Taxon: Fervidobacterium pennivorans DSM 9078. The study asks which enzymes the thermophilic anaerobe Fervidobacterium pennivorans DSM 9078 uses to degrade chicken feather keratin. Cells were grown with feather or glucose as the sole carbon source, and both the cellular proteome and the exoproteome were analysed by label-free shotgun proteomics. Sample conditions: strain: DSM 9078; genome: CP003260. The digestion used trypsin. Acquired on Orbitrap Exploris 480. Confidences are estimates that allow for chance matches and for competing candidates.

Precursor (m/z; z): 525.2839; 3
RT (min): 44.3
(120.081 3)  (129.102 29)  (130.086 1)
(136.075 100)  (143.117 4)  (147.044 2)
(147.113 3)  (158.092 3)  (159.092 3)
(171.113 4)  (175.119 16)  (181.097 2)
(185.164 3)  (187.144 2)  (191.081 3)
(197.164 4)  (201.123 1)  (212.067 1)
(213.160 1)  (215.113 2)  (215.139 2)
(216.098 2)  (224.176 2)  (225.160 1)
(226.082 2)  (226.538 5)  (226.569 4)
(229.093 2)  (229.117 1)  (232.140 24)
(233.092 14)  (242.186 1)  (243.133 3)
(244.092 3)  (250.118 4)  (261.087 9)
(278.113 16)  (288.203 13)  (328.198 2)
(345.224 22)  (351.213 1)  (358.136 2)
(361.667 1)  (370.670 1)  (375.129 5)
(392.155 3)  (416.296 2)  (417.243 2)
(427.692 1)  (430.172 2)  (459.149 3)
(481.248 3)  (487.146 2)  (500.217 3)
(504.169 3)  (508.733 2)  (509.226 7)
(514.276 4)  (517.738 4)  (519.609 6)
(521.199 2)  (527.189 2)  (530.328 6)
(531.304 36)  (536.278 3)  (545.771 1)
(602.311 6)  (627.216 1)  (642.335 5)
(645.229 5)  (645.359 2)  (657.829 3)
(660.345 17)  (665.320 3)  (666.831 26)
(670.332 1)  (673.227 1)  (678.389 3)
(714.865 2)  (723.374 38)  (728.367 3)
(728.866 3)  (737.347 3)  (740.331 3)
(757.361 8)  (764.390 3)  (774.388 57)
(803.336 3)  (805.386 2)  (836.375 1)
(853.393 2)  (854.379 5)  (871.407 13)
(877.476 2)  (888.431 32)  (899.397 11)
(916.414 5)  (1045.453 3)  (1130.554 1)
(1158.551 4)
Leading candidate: KLELERC(+57.02)DIELR, confident
Modifications: carbamidomethylation on C7 | Molecular formula: C66H116N20O22S | Error: +0.3 ppm | Intensity explained: 19% | Taxon: Fervidobacterium pennivorans
Annotated peaks:
- 175.119: y_1
- 288.203: y_2
- 417.243: y_3
- 530.328: y_4
- 645.359: y_5
- 805.386: y_6
- 481.248: y_7++
- 545.771: y_8++
- 602.311: y_9++
- 666.831: y_10++
- 723.374: y_11++
- 242.186: b_2
- 158.092: y_1-NH3
- 657.829: y_10-H2O++
- 714.865: y_11-NH3++
- 224.176: b_2-H2O
- 225.160: b_2-NH3
- 519.609: parent-NH3+++
Another precursor seems to contribute: YNNEWLGR, 2+, precursor 526.25. Ions: y_2 232.140, b_2 278.113, y_3 345.224, b_3 392.155, b_4 521.199, y_4 531.304, y_5 660.345, y_6 774.388, y_7 888.431